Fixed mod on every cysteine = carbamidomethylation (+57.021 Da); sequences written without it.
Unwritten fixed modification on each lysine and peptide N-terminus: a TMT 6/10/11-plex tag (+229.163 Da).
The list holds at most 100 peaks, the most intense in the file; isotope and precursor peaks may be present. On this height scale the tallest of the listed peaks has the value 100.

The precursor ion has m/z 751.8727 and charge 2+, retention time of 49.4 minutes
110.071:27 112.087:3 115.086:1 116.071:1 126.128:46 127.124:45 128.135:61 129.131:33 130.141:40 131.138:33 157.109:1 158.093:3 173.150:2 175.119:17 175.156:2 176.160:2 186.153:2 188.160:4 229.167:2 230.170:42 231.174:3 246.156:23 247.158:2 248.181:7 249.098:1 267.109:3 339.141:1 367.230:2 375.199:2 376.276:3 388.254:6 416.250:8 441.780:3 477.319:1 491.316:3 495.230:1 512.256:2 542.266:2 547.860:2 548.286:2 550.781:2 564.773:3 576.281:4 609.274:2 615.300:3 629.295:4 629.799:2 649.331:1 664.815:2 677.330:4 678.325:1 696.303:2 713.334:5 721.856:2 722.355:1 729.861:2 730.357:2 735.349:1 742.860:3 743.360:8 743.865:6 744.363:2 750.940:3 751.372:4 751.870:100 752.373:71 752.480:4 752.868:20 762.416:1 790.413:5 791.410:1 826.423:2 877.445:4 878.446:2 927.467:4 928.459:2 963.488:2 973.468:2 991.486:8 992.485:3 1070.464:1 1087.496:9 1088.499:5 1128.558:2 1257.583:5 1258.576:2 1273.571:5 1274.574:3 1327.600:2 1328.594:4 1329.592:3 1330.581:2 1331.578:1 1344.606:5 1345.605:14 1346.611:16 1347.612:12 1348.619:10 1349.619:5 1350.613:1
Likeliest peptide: WCTISNHEAR (99%)
Elemental formula: C61[13C]4H100N19[15N]O19S; Share of listed intensity explained: 83%; Bond coverage: 9 of 9
Fragment ions:
110.071 immonium H
112.087 immonium R-NH3
126.128 reporter ion
127.124 reporter ion
128.135 reporter ion
129.131 reporter ion
130.141 reporter ion
131.138 reporter ion
157.109 y1-H2O+
158.093 y1-NH3+
175.119 y1+
230.170 cleaved tag
231.174 cleaved tag 13C
246.156 y2+
247.158 y2+ 13C
249.098 int. HE-H2O
267.109 int. HE
339.141 int. SNH
375.199 y3+
388.254 a1+
416.250 b1+
495.230 y4-NH3+
512.256 y4+
548.286 a2+
564.773 b7++
576.281 b2+
609.274 y5-NH3+
629.295 b8++
629.799 b8++ 13C
649.331 a3+
664.815 b9++
677.330 b3+
696.303 y6-NH3+
713.334 y6+
742.860 precursor-H2O++
743.360 precursor-NH3++
743.865 precursor-NH3++ 13C
744.363 precursor-NH3++ 13C2
751.870 precursor++
752.373 precursor++ 13C
752.868 precursor++ 13C2
762.416 a4+
790.413 b4+
791.410 b4+ 13C
826.423 y7+
877.445 b5+
878.446 b5+ 13C
927.467 y8+
963.488 a6+
973.468 b6-H2O+
991.486 b6+
992.485 b6+ 13C
1070.464 y9-NH3+
1087.496 y9+
1088.499 y9+ 13C
1128.558 b7+
1257.583 b8+
1258.576 b8+ 13C

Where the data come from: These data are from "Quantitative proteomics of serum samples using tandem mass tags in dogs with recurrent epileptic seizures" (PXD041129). Organism of origin: Canis lupus. Sample conditions: material: serum. Cleaved with trypsin. The spectra were recorded on Q Exactive.